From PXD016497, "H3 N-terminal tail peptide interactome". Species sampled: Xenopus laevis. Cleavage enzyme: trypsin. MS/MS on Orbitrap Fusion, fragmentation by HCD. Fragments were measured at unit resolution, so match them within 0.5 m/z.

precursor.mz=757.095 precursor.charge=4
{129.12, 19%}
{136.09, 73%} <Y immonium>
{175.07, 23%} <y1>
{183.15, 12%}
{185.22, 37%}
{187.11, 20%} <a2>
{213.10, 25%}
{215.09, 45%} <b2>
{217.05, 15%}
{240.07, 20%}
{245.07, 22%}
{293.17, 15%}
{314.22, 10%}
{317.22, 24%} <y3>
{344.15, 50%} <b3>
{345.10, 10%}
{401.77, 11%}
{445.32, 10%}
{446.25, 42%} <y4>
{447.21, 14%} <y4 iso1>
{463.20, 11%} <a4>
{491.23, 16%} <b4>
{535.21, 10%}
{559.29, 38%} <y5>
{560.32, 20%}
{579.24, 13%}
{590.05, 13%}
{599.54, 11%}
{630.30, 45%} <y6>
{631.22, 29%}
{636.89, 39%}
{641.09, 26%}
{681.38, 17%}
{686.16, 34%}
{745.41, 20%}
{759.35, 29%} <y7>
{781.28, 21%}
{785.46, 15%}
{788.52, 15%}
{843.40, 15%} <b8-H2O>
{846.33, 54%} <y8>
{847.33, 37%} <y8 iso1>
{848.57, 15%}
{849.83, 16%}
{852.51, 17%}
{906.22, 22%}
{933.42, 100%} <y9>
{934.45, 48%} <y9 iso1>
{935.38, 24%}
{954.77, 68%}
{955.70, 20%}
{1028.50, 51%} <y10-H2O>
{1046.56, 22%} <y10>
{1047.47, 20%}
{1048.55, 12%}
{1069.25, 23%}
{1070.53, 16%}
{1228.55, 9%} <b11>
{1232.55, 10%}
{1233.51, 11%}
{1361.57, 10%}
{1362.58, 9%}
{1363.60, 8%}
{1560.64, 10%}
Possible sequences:
1. VDEFPLCGHMVSDEYEQLSSEALEAAR: very strong, 99%
Monoisotopic mass: 3024.3481 Da; Cleavages seen: 13 of 26; Neutral mass: 3024.351 Da